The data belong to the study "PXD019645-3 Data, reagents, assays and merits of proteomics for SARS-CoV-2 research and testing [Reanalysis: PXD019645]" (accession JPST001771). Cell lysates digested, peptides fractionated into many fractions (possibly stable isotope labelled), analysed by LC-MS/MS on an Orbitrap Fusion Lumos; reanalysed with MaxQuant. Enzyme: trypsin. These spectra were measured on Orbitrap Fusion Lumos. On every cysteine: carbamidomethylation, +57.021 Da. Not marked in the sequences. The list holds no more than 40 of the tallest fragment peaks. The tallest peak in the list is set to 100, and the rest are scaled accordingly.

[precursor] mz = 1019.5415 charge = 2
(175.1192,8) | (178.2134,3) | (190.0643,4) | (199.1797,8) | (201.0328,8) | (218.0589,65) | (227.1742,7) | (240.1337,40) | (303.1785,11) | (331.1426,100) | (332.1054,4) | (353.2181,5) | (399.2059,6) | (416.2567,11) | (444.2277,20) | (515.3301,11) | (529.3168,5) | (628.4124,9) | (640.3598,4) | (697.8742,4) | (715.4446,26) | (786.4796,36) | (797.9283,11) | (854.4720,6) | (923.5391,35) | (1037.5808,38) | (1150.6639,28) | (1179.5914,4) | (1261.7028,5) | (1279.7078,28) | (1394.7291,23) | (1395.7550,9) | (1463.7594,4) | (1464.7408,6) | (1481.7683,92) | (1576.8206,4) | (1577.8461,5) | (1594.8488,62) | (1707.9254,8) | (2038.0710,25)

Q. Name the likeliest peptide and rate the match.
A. GCLILSDELNHASLVLGAR, 0.99

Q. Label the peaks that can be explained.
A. [(175.1192, "y1"), (190.0643, "a2"), (199.1797, "internal-LI-CO"), (218.0589, "b2"), (227.1742, "internal-LI"), (303.1785, "y3"), (331.1426, "b3"), (332.1054, "internal-SDE"), (416.2567, "y4"), (444.2277, "b4"), (515.3301, "y5"), (628.4124, "y6"), (640.3598, "y12++"), (697.8742, "y13++"), (715.4446, "y7"), (786.4796, "y8"), (797.9283, "y15++"), (854.4720, "y16++"), (923.5391, "y9"), (1037.5808, "y10"), (1150.6639, "y11"), (1261.7028, "y12-H2O"), (1279.7078, "y12"), (1394.7291, "y13"), (1463.7594, "y14-H2O"), (1464.7408, "y14-NH3"), (1481.7683, "y14"), (1594.8488, "y15"), (1707.9254, "y16"), (2038.0710, "precursor")]

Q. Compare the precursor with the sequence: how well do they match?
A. The theoretical m/z is 1019.5411, which gives an error of +0.4 ppm.

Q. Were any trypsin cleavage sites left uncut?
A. None.

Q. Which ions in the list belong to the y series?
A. y1, y3, y4, y5, y6, y7, y8, y9, y10, y11, y12, y13, y14, y15 and y16.

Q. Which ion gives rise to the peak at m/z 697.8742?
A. The signal at m/z 697.8742 is annotated y13++: the last 13 residues (DELNHASLVLGAR), charge 2+.